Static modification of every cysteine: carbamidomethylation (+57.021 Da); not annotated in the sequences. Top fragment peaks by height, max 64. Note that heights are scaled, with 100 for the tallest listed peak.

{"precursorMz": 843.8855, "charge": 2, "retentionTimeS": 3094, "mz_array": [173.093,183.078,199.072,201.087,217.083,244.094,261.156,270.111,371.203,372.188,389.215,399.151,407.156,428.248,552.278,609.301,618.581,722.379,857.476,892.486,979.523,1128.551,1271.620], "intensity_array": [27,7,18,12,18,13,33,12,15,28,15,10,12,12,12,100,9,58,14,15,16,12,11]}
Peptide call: EASEGSM(ox)SGILGYQNK
ID confidence: 0.99
Precursor mass error: -0.1 ppm; Cleavages seen: 8 of 15; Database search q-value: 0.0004
Assignments: 173.093 a(2), 183.078 b(2)-H2O, 199.072 int SE-H2O, 201.087 b(2), 217.083 int SE, 261.156 y(2), 270.111 b(3)-H2O, 371.203 y(3)-H2O, 372.188 y(3)-NH3, 389.215 y(3), 399.151 b(4)-H2O, 552.278 y(4), 609.301 y(5), 722.379 y(6), 892.486 y(8), 979.523 y(9)

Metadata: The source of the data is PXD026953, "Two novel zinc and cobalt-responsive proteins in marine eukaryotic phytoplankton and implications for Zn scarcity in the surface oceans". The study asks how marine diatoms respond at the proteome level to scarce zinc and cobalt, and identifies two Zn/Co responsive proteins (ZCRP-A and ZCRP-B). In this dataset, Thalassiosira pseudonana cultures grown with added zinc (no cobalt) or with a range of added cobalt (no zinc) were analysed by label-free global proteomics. Sample details: organism: Thalassiosira pseudonana; strain: CCMP1335; material: whole cells; treatment: cobalt added (no zinc); time: log phase; medium: EDTA-buffered trace metal seawater medium. The proteins were cleaved with trypsin. Recorded on Q Exactive.